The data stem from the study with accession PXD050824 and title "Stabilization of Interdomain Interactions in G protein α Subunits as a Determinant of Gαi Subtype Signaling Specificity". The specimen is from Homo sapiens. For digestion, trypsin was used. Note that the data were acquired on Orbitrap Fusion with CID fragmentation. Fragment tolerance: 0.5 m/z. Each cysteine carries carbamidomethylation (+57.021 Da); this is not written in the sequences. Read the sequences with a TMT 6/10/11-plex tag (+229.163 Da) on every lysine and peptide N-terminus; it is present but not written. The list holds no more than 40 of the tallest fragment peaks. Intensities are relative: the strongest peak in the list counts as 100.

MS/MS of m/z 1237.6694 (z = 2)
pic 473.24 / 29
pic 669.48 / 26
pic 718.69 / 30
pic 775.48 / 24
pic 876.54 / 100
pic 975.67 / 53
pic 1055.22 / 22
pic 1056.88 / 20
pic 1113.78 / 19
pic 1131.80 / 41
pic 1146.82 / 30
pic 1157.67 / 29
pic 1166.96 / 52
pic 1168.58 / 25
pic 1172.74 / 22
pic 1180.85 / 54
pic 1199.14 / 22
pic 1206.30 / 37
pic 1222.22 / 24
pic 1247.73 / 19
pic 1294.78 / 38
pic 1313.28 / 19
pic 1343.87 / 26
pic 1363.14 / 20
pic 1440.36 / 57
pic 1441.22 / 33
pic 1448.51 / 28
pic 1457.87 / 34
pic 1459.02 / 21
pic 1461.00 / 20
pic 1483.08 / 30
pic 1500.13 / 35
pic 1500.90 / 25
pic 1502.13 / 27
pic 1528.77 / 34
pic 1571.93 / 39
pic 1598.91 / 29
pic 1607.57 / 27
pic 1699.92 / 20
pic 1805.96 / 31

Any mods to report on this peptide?
No, nothing to report.

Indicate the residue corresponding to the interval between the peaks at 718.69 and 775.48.
The peaks are 56.79 apart, matching glycine (G) with residue mass 57.02.

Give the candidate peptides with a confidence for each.
ATAPVSFNYYGVVTGPSASK
Reliability: near certain
Also possible: n/a

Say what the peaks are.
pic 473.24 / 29 [b3]
pic 669.48 / 26 [b5]
pic 718.69 / 30 [y5]
pic 775.48 / 24 [y6]
pic 876.54 / 100 [y7]
pic 975.67 / 53 [y8]
pic 1055.22 / 22 [?]
pic 1056.88 / 20 [?]
pic 1113.78 / 19 [y10-H2O]
pic 1131.80 / 41 [y10]
pic 1146.82 / 30 [?]
pic 1157.67 / 29 [?]
pic 1166.96 / 52 [?]
pic 1168.58 / 25 [?]
pic 1172.74 / 22 [?]
pic 1180.85 / 54 [b9]
pic 1199.14 / 22 [?]
pic 1206.30 / 37 [?]
pic 1222.22 / 24 [?]
pic 1247.73 / 19 [?]
pic 1294.78 / 38 [y11]
pic 1313.28 / 19 [?]
pic 1343.87 / 26 [b10]
pic 1363.14 / 20 [?]
pic 1440.36 / 57 [?]
pic 1441.22 / 33 [?]
pic 1448.51 / 28 [?]
pic 1457.87 / 34 [y12]
pic 1459.02 / 21 [y12 M+1]
pic 1461.00 / 20 [?]
pic 1483.08 / 30 [?]
pic 1500.13 / 35 [?]
pic 1500.90 / 25 [?]
pic 1502.13 / 27 [?]
pic 1528.77 / 34 [?]
pic 1571.93 / 39 [y13]
pic 1598.91 / 29 [b13]
pic 1607.57 / 27 [?]
pic 1699.92 / 20 [b14]
pic 1805.96 / 31 [y15]

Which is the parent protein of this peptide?
BRO1 domain-containing protein BROX (BROX, Q5VW32), residues 12 to 31.